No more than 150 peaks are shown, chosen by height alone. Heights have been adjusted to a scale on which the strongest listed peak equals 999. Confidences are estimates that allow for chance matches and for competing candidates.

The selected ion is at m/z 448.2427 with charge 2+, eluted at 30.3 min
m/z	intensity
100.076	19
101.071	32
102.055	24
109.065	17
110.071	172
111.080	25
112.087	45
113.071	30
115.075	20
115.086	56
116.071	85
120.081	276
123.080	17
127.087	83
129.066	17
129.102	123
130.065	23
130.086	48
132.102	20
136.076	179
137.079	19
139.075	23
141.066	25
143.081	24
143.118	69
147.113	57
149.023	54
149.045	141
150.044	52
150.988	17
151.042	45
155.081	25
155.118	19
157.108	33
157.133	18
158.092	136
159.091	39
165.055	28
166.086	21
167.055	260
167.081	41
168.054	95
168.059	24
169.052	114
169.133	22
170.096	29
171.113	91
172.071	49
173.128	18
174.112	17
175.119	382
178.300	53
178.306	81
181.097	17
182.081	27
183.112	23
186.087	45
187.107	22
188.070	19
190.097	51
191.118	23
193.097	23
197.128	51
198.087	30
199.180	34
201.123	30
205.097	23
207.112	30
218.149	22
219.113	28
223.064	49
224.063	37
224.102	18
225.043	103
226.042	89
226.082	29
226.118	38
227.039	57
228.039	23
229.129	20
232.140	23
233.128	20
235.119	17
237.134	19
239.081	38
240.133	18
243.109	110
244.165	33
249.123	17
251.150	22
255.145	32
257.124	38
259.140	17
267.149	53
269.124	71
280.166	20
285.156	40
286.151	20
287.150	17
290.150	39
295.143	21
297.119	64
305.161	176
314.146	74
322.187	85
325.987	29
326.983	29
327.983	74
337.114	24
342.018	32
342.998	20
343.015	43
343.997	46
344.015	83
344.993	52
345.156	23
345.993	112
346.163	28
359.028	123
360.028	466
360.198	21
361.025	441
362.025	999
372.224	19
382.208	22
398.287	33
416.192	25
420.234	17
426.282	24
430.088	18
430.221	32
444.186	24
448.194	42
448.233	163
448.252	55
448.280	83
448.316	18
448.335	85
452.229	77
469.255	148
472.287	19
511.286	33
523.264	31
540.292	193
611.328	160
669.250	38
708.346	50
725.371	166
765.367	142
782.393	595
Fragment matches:
175.119,y1 +R
322.187,y2 +F
469.255,y3 +F
540.292,y4 +A
611.328,y5 +A
725.371,y6 +N
782.393,y7 +G
171.113,b2 +IG
285.156,b3 +N
157.108,y1-H2O
158.092,y1-NH3
305.161,y2-NH3
452.229,y3-NH3
523.264,y4-NH3
708.346,y6-NH3
765.367,y7-NH3
143.118,a2
243.109,internal GNA
257.124,internal NAA
290.150,internal AAF
314.146,internal GNAA
112.087,R-NH3 immonium
120.081,F immonium
Call: IGNAAFFR, probability 0.99
Mods: none
Cleavages seen: 7 of 7
Protein match: Tyrosinase copper-binding domain-containing protein (O3P69_015331, A0AAW0T4M2)
Termini: one end was not made by the enzyme
Order taken from the database: none

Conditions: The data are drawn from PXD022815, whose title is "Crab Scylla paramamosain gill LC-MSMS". This sample is of Scylla paramamosain origin. Peptides were generated by digestion with trypsin. Acquired on Orbitrap Fusion Lumos with HCD.